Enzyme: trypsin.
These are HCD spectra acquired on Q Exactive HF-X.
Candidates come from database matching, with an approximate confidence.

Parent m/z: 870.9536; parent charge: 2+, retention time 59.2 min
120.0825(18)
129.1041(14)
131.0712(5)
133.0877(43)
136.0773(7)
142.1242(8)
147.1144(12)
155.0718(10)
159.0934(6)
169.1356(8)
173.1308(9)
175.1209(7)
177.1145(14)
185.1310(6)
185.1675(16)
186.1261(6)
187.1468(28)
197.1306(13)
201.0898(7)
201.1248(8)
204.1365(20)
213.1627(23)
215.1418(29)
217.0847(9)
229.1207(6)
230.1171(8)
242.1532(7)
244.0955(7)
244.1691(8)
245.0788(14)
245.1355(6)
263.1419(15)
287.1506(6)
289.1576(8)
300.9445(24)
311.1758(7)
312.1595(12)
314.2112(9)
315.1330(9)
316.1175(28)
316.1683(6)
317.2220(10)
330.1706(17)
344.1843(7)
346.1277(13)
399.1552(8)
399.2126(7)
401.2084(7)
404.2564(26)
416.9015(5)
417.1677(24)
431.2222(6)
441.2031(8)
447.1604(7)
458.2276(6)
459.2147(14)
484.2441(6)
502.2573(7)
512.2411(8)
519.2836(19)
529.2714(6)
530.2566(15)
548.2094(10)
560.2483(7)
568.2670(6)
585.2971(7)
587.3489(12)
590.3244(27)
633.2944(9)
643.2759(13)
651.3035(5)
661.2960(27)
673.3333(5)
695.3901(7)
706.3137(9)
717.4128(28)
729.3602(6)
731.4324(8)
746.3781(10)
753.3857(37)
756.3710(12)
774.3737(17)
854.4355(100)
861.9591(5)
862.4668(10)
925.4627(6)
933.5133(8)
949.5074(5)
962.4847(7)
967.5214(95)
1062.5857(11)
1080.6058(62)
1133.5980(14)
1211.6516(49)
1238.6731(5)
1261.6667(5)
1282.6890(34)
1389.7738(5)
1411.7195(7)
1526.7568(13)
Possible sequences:
1. LTN[+0.9840]EAMLITYADSLGK - 0.99
PTMs: deamidation on N3
Chemical formula: C76H125N17O27S
Calculated mass: 1739.8652 Da
Precursor mass error: +15.8 ppm
Share of listed intensity explained: 63%
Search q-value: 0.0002
Residues whose order the peaks leave open: L1-T2
Peak labels: 147.1144 y1 | 204.1365 y2 | 317.2220 y3 | 404.2564 y4 | 519.2836 y5 | 590.3244 y6 | 753.3857 y7 | 854.4355 y8 | 967.5214 y9 | 1080.6058 y10 | 1211.6516 y11 | 1282.6890 y12 | 1411.7195 y13 | 1526.7568 y14 | 215.1418 b2 | 330.1706 b3 | 459.2147 b4 | 530.2566 b5 | 661.2960 b6 | 774.3737 b7 | 129.1041 y1-H2O | 186.1261 y2-H2O | 502.2573 y5-NH3 | 949.5074 y9-H2O | 1062.5857 y10-H2O | 197.1306 b2-H2O | 312.1595 b3-H2O | 441.2031 b4-H2O | 512.2411 b5-H2O | 756.3710 b7-H2O | 187.1468 a2 | 431.2222 a4 | 633.2944 a6 | 173.1308 SL-CO internal | 201.0898 EA internal | 201.1248 SL internal | 217.0847 TN[+0.9840] internal | 245.0788 N[+0.9840]E internal | 245.1355 ML internal | 316.1175 N[+0.9840]EA internal | 346.1277 TN[+0.9840]E internal | 417.1677 TN[+0.9840]EA internal | 447.1604 N[+0.9840]EAM internal | 136.0773 immonium Y